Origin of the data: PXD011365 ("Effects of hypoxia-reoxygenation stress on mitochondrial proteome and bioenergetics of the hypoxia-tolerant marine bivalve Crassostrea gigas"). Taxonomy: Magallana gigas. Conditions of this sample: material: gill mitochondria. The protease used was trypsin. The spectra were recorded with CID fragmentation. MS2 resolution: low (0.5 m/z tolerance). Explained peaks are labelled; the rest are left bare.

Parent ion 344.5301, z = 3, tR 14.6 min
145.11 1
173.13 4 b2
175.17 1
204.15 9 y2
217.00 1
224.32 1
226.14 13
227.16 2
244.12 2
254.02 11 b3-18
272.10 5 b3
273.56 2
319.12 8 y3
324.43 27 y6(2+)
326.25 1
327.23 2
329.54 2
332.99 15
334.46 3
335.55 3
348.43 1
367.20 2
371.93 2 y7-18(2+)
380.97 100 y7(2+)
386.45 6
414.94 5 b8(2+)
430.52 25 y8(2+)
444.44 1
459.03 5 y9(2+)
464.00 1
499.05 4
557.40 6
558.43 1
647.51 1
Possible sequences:
1. DGVITVKDGK	firm, 99%
Modifications: none | Calculated mass: 1030.5659 Da | Error: +2.5 ppm | Cleavages seen: 6 of 9 | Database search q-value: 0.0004 | Neutral mass: 1030.568 Da | Stretches of unproven order: T5-K7, G9-K10